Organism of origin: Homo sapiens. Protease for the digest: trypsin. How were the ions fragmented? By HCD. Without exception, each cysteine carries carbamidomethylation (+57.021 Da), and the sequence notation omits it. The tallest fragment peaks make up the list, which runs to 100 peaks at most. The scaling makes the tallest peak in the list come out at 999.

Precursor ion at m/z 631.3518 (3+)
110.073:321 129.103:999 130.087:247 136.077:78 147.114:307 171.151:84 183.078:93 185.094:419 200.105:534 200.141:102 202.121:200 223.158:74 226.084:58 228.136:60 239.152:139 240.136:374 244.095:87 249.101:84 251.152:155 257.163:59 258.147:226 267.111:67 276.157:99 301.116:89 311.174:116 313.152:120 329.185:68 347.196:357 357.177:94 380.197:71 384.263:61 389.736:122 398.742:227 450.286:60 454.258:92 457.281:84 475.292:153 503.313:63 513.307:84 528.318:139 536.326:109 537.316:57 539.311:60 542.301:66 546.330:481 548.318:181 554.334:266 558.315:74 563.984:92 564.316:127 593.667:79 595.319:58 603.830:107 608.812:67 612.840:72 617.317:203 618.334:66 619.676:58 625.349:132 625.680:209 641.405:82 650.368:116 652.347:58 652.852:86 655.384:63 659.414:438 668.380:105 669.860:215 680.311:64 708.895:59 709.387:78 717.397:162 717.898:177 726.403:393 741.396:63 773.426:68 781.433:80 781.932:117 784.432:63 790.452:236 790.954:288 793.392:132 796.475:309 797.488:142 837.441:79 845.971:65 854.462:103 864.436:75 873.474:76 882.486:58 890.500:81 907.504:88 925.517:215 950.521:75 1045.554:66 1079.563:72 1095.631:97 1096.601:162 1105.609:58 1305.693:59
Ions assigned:
* 110.07 = imm H
* 129.10 = y1-H2O
* 130.09 = y1-NH3
* 147.11 = y1
* 185.09 = b2
* 200.11 = internal-AQ
* 200.14 = internal-AK
* 223.16 = internal-HL-CO
* 226.08 = internal-NE-H2O
* 228.14 = internal-IN
* 244.10 = internal-NE
* 249.10 = internal-EH-H2O
* 251.15 = internal-HL
* 257.16 = internal-QK
* 258.15 = y2-H2O
* 267.11 = internal-EH
* 276.16 = y2
* 301.12 = internal-NEG
* 313.15 = b3
* 329.19 = y3-H2O
* 347.20 = y3
* 357.18 = internal-INE
* 380.20 = internal-LEH
* 384.26 = internal-LAKA
* 389.74 = y7-H2O++
* 398.74 = y7++
* 450.29 = internal-HLAK
* 454.26 = y8-H2O++
* 457.28 = y4-H2O
* 475.29 = y4
* 528.32 = y5-H2O
* 536.33 = b5-H2O
* 539.31 = y10-H2O++
* 546.33 = y5
* 548.32 = y10++
* 554.33 = b5
* 593.67 = y16+++
* 603.83 = y11-H2O++
* 608.81 = b11-NH3++
* 612.84 = y11++
* 617.32 = b11++
* 625.35 = precursor-H2O+++
* 625.68 = precursor-NH3+++
* 641.41 = y6-H2O
* 650.37 = b6-H2O
* 659.41 = y6
* 668.38 = b6
* 669.86 = y12++
* 709.39 = b13++
* 717.40 = y13-H2O++
* 717.90 = y13-NH3++
* 726.40 = y13++
* 773.43 = b14++
* 781.93 = y14-NH3++
* 790.45 = y14++
* 790.95 = y14++ isotope
* 796.48 = y7
* 845.97 = y15-NH3++
* 873.47 = b16++
* 907.50 = y8-H2O
* 925.52 = y8
* 1095.63 = y10
Putative peptide: (+42.01)-AAQKINEGLEHLAKAEK (confidence 0.99)
Modifications: acetylation on the N-terminus; Formula: C82H138N24O27; Calculated mass: 1891.0163 Da; Precursor mass error: +9.1 ppm; Explained intensity: 76%; Bond coverage: 15 of 16; Protein: Gamma-soluble NSF attachment protein (NAPG, Q99747); Position in protein: 2-18; Species: Homo sapiens; Order taken from the database: G8-L9